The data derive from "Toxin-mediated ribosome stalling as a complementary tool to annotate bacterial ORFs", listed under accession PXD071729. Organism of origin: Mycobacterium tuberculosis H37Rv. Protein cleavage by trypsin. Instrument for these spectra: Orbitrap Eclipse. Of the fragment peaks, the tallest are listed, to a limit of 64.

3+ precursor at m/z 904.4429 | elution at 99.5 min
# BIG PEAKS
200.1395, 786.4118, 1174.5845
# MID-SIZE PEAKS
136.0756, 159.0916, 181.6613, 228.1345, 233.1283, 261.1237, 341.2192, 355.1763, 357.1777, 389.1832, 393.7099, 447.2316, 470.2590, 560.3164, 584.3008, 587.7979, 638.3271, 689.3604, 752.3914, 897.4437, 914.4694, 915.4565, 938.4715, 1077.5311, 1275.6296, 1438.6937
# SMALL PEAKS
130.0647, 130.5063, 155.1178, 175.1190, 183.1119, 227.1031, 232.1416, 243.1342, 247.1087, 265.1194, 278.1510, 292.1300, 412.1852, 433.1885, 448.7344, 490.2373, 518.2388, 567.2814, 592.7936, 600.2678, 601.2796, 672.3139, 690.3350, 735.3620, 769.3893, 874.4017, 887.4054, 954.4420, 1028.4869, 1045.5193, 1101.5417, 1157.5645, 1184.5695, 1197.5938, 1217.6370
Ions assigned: 175.1190 (y1 +R); 232.1416 (y2 +G); 447.2316 (y4 +SQ); 560.3164 (y5 +I); 689.3604 (y6 +E); 786.4118 (y7 +P); 393.7099 (y7++); 914.4694 (y8 +Q); 1077.5311 (y9 +Y); 1174.5845 (y10 +P); 587.7979 (y10++); 1275.6296 (y11 +T); 638.3271 (y11++); 1438.6937 (y12 +Y); 228.1345 (b2 +NI); 341.2192 (b3 +I); 470.2590 (b4 +E); 584.3008 (b5 +N); 752.3914 (b7 +PA); 938.4715 (b8 +W); 1101.5417 (b9 +Y); 769.3893 (y7-NH3); 897.4437 (y8-NH3); 448.7344 (y8-H2O++); 1157.5645 (y10-NH3); 567.2814 (b5-NH3); 735.3620 (b7-NH3); 1184.5695 (b10-H2O); 200.1395 (a2); 227.1031 (int. PE); 233.1283 (int. PY-CO); 243.1342 (int. IE); 247.1087 (int. YT-H2O); 261.1237 (int. PY); 265.1194 (int. YT); 292.1300 (int. YQ); 355.1763 (int. PAW); 357.1777 (int. IEN); 389.1832 (int. PYQ); 412.1852 (int. ENPA); 518.2388 (int. PAWY); 136.0756 (imm Y); 159.0916 (imm W)
Candidate: NIIENPAWYTAYTPYQPEISQGR [firm, 99%]
Calculated mass: 2710.3027 Da
Protein: Probable glycine dehydrogenase (decarboxylating) (gcvP, P9WN53)
Protein positions: 102-124
Species: Mycobacterium tuberculosis
Measured neutral mass: 2710.307 Da